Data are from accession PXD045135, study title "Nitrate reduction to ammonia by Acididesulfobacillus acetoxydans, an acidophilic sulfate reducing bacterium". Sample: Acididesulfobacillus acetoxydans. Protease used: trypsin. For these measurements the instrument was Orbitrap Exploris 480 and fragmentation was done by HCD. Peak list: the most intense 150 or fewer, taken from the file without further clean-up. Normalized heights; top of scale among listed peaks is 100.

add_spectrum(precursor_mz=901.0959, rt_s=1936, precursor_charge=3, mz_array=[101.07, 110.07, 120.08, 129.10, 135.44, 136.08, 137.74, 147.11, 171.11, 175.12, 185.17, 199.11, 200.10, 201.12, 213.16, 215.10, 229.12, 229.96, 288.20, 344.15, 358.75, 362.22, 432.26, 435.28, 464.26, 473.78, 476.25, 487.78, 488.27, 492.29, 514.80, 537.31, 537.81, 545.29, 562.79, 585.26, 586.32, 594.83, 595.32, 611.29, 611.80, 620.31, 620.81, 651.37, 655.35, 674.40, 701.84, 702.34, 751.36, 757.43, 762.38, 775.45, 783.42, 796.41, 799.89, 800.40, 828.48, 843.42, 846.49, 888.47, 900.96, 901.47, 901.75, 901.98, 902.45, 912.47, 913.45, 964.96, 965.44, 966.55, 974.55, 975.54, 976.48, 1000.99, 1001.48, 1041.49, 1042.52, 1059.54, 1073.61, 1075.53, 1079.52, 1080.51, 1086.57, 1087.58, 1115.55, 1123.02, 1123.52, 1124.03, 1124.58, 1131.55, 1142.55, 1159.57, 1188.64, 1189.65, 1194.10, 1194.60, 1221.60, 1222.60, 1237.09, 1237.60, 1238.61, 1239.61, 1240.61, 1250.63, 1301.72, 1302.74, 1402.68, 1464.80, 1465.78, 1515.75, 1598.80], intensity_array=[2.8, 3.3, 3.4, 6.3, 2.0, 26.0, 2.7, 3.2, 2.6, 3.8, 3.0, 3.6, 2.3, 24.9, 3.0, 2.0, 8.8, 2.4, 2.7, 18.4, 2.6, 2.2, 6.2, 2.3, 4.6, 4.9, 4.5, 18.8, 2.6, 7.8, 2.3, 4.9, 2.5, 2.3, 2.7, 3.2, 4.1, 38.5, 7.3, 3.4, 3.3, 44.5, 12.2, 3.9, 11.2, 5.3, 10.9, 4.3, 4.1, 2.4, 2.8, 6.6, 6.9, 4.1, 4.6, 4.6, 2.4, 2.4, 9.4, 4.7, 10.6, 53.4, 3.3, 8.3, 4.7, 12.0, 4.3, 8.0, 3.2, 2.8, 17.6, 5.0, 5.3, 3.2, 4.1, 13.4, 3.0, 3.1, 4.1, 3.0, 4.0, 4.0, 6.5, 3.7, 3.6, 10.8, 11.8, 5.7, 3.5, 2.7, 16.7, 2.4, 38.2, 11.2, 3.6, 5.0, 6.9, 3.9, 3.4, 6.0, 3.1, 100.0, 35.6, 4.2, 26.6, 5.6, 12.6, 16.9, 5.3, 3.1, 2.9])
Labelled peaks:
* 147.11 = y1
* 476.25 = y5
* 888.47 = y9
* 1086.57 = y11
* 751.36 = y14^2
* 1598.80 = y15
* 799.89 = y15^2
* 964.96 = y18^2
* 1079.52 = y21^2
* 1123.02 = y22^2
* 1237.09 = y24^2
* 229.12 = b2
* 344.15 = b3
* 129.10 = y1-H2O
* 201.12 = a2
* 110.07 = Imm-H
* 136.08 = Imm-Y
* 800.40 = y15^2 isotope
* 1087.58 = y11 isotope
* 1123.52 = y22^2 isotope
* 1124.03 = y22^2 2nd isotope
* 1237.60 = y24^2 isotope
Possible identities:
1. DIDISSAAGWSPHDYPTPLMAGTGNK (0.90)
Chemical formula: C118H177N31O40S | From protein: Aldolase-type TIM barrel (DEACI_4105, A0A8S0WIE4) | Location: 270-295 | Precursor neutral mass: 2700.266 Da | Stretches of unproven order: D1-I2, S6-A8, G9-S11, H13-Y15, P16-T17, P18-A21, G22-N25
Probable second peptide in the scan: LVNHPLTAQVDLYPTEEQYGFLR (3+, m/z 901.81): y1 175.12, b2 213.16, y2 288.20, b4 464.26, y4 492.29, b6 674.40, b7 775.45, y6 783.42, b8 846.49, b9 974.55, b11 1188.64, y10 1239.61, b12 1301.72, y11 1402.68, b13 1464.80